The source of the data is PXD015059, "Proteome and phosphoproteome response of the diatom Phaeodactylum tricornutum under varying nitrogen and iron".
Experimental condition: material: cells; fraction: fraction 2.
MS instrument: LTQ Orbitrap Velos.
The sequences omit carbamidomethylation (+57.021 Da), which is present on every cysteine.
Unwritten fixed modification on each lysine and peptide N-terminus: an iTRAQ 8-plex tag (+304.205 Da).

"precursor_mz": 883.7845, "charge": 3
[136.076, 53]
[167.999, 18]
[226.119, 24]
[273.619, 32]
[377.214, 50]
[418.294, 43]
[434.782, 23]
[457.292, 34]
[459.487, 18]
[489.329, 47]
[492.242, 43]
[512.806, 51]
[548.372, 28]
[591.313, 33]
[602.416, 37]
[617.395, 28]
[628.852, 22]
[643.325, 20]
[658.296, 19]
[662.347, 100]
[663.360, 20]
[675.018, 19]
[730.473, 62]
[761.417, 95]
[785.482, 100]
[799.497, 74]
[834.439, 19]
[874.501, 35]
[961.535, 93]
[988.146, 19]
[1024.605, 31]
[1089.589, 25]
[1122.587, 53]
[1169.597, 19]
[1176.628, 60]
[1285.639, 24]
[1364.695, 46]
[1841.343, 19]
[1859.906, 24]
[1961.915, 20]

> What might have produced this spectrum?
LALQS[Phospho]PQYSTSQSLVAVDTTR
How sure: firm

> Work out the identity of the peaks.
immonium Y (136.076), internal-PQ (226.119), y3 (377.214), b1 (418.294), b2 (489.329), y4 (492.242), y5 (591.313), b3 (602.416), y6 (662.347), y6 isotope (663.360), b4 (730.473), y7 (761.417), b5-H3PO4 (799.497), y8 (874.501), y9 (961.535), b7-H3PO4 (1024.605), y10 (1089.589), b7 (1122.587), y11 (1176.628), b8 (1285.639), y13 (1364.695)

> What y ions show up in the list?
y3, y4, y5, y6, y7, y8, y9, y10, y11 and y13.

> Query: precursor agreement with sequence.
Calc. m/z 883.7861, error -1.8 ppm.